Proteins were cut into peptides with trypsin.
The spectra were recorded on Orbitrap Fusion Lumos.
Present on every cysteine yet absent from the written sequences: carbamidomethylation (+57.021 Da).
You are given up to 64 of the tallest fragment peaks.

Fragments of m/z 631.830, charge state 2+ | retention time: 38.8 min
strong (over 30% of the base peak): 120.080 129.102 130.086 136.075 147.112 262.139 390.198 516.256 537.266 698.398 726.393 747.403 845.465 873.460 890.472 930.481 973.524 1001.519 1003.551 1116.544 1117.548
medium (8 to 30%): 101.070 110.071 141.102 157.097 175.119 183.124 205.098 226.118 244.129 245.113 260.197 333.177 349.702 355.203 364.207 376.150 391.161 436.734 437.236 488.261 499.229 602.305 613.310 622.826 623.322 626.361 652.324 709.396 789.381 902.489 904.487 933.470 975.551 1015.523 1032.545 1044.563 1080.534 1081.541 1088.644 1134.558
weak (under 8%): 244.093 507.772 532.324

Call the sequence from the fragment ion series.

With m/z 631.830 and charge 2+, the precursor has a neutral mass of 1261.645 Da.

y ions: C-terminus first, starting mass water plus a proton (19.018):
y1 147.112: +128.094 = K
y2 262.139: +115.027 = D
y3 333.177: +71.038 = A
y4 390.198: +57.021 = G
y5 537.266: +147.068 = F
y7 747.403: +210.137 = a gap that fits L/I + P (order open)
y ion 933.470: +186.067 = a gap that fits W, or A + D, or E + G (order open)
y ion 1080.534: +147.064 = F
Last y ion to MH+: 182.12 = R with the terminal +26.02

b series, reading in from the N-terminus, initial value a proton (1.007):
b1 183.124: +182.117 = R with the terminal +26.02
b ion 516.256: +333.132 = a gap that fits F + W, or M(+15.99) + W (order open)
b ion 613.310: +97.054 = P
b ion 726.393: +113.083 = L/I
b ion 873.460: +147.067 = F
b ion 930.481: +57.021 = G
b ion 1001.519: +71.038 = A
b ion 1116.544: +115.025 = D
Step from the final b ion to the whole peptide (MH+ - H2O): 128.10 = K

Together the steps give [+26.0157]-RF[186.067 Da]PLFGADK, with each open stretch written as its mass. L = Leu or Ile.

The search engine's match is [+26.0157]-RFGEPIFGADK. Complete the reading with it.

Gap 186.067 -> GE (186.064)
The whole peptide comes to 1261.646 Da, against 1261.645 measured.

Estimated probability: 90%
Peak labels: 147.112 is y1, 726.393 is b6, 262.139 is y2, 129.102 is y1-H2O, 120.080 is imm. F, 390.198 is y4, 516.256 is b4, 130.086 is y1-NH3, 698.398 is a6, 1117.548 is b10 isotope, 537.266 is y5, 1116.544 is b10, 973.524 is a9, 930.481 is b8, 1001.519 is b9, 873.460 is b7, 845.465 is a7, 747.403 is y7, 333.177 is y3, 205.098 is internal FG, 391.161 is internal FGAD, 244.129 is y2-H2O, 613.310 is b5, 183.124 is b1, 437.236 is b7++, 499.229 is b4-NH3, 623.322 is prec-NH3++, 622.826 is prec-H2O++, 488.261 is a4, 1081.541 is y10 isotope, 245.113 is y2-NH3, 1080.534 is y10, 933.470 is y9, 902.489 is a8, 244.093 is internal GAD